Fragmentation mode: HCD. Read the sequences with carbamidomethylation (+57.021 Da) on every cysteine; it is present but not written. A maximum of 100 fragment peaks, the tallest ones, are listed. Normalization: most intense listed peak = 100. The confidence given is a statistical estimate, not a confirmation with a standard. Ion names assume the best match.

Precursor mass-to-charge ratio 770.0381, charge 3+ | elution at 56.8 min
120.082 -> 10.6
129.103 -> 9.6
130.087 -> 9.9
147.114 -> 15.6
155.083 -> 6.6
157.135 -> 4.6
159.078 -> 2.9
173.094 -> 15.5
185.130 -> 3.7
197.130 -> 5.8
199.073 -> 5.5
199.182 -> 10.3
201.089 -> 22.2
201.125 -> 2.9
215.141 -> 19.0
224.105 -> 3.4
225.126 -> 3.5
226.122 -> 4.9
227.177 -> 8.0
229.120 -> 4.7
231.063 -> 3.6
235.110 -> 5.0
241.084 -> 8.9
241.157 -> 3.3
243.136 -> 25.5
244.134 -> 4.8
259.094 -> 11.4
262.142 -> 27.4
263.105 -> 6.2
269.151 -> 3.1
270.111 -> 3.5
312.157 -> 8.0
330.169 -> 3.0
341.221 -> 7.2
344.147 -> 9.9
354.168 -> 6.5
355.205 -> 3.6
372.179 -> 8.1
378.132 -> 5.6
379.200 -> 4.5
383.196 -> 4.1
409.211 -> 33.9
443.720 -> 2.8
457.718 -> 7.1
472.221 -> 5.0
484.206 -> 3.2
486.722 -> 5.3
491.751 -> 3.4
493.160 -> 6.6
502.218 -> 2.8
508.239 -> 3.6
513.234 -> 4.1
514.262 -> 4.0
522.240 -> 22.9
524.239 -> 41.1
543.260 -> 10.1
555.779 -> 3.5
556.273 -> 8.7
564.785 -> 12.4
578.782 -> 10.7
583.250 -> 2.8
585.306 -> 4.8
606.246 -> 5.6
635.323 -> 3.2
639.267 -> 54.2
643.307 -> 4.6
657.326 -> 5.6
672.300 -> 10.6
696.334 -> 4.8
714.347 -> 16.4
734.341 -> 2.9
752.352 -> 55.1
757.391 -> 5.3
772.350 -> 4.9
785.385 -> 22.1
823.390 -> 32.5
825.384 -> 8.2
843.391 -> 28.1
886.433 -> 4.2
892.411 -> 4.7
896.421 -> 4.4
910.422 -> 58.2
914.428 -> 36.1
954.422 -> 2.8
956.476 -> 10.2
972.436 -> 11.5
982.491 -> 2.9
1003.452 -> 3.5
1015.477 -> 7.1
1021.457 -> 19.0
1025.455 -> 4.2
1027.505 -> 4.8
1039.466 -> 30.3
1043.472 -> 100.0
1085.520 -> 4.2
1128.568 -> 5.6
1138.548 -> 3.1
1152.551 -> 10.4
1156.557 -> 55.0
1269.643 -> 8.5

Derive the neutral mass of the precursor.
2307.092 Da, the result of (m/z minus 1.00728) times 3.

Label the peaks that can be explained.
y1 +K = 147.114 | y2 +D = 262.142 | y3 +F = 409.211 | y4 +D = 524.239 | y5 +D = 639.267 | y6 +L = 752.352 | y7 +A = 823.390 | y8 +S = 910.422 | y9 +E = 1039.466 | y10 +L = 1152.551 | b2 +AE = 201.089 | b5 +ADR = 543.260 | b6 +E = 672.300 | b7 +L = 785.385 | b8 +E = 914.428 | b8++ = 457.718 | b9 +E = 1043.472 | b9++ = 522.240 | b10 +L = 1156.557 | b10++ = 578.782 | b11 +L = 1269.643 | b11++ = 635.323 | y1-H2O = 129.103 | y1-NH3 = 130.087 | y6-H2O = 734.341 | y8-H2O = 892.411 | y9-H2O = 1021.457 | b8-H2O = 896.421 | b9-H2O = 1025.455 | b9-H2O++ = 513.234 | b10-H2O = 1138.548 | b18-NH3++ = 1015.477 | a2 = 173.094 | a3 = 244.134 | a7 = 757.391 | a8 = 886.433 | a10 = 1128.568 | int AL-CO = 157.135 | int SA = 159.078 | int AL = 185.130 | int LL-CO = 199.182 | int LD-CO = 201.125 | int EL-CO = 215.141 | int EL-H2O = 225.126 | int LL = 227.177 | int LD = 229.120 | int DD = 231.063 | int DF-CO = 235.110 | int EE-H2O = 241.084 | int EL = 243.136 | int EE = 259.094 | int DF = 263.105 | int LES-H2O = 312.157 | int LES = 330.169 | int LDD = 344.147 | int ELE-H2O = 354.168 | int ELE = 372.179 | int DDF = 378.132 | int EADR = 472.221 | int DDFD = 493.160 | int DREL = 514.262 | immonium F = 120.082

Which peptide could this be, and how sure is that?
AEADRELEELLESALDDFDK
Estimated confidence: very high, 99%